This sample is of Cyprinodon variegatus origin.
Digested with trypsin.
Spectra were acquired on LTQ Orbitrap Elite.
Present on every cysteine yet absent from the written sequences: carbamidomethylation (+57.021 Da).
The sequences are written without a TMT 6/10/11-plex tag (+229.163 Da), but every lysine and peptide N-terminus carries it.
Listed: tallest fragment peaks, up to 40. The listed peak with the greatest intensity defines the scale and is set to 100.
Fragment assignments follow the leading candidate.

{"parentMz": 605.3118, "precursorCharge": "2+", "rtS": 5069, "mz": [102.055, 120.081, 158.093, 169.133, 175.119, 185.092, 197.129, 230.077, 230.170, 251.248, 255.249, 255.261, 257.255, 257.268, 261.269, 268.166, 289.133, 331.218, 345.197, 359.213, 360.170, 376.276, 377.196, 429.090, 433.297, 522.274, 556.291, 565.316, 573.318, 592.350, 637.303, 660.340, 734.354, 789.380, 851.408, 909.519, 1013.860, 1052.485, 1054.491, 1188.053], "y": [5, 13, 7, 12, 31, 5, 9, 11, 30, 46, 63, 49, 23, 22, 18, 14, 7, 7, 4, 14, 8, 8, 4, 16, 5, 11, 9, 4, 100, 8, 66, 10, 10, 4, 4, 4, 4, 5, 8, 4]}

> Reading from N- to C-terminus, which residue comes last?
R = arginine.

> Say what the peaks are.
{"175.119": "y1", "377.196": "y3", "573.318": "y5", "851.408": "y7", "359.213": "b1", "522.274": "b2", "637.303": "b3", "734.354": "b4", "158.093": "y1-NH3", "289.133": "y2-NH3", "360.170": "y3-NH3", "556.291": "y5-NH3", "331.218": "a1", "169.133": "PV-CO internal", "197.129": "PV internal", "268.166": "PVA internal", "102.055": "imm. E", "230.170": "cleaved tag"}

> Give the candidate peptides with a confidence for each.
1) EYDPVAMR - confident

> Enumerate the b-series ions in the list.
b1, b2, b3 and b4.

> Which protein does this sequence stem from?
Microtubule-associated protein RP/EB family member 1 (A0A3Q2CJX8), residues 123 to 130; the same sequence is also encoded elsewhere (other genes: 1).

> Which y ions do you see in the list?
y1, y3, y5 and y7.